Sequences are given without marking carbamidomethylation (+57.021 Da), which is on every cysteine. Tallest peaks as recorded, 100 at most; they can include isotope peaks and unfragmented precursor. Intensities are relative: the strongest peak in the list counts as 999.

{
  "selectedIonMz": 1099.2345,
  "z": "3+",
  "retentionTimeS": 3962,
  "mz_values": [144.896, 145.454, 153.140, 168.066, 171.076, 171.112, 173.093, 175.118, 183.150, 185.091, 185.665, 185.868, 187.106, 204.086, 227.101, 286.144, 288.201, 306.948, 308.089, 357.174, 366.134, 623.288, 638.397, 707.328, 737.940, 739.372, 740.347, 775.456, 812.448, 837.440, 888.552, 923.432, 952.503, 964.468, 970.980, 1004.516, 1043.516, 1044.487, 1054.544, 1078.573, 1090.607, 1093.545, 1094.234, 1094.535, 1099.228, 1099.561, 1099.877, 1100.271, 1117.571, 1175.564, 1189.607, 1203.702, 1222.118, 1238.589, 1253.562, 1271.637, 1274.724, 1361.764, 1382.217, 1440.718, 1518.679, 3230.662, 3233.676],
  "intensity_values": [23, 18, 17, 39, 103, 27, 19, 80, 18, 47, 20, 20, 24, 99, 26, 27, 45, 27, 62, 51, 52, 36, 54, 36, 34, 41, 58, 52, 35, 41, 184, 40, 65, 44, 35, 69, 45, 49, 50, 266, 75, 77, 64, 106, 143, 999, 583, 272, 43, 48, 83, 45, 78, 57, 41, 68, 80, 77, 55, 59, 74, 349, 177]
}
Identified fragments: 171.112 (b2); 175.118 (y1); 286.144 (b3); 288.201 (y2); 357.174 (b4); 638.397 (y5); 737.940 (y13²⁺); 739.372 (b8-NH3); 775.456 (y6); 837.440 (b9-H2O); 888.552 (y7); 952.503 (y17²⁺); 1090.607 (y9); 1093.545 (precursor-NH3³⁺); 1094.535 (b22-H2O²⁺); 1099.228 (precursor³⁺); 1203.702 (y10); 1274.724 (y11); 1361.764 (y12)
Peptide candidates:
#1 VADALTNAVAHVDDM[+15.9949]PNALSALSDLHAHK[+14.0157]LR, very low
#2 VADALTNAVAHVDDMP[+15.9949]NALSALSDLHAHK[+14.0157]LR, very low
Measured neutral mass: 3294.682 Da

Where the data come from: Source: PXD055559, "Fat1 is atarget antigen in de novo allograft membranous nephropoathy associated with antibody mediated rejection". The biological source of the sample is Homo sapiens. Proteins were proteolysed with trypsin. MS/MS acquired on Q Exactive.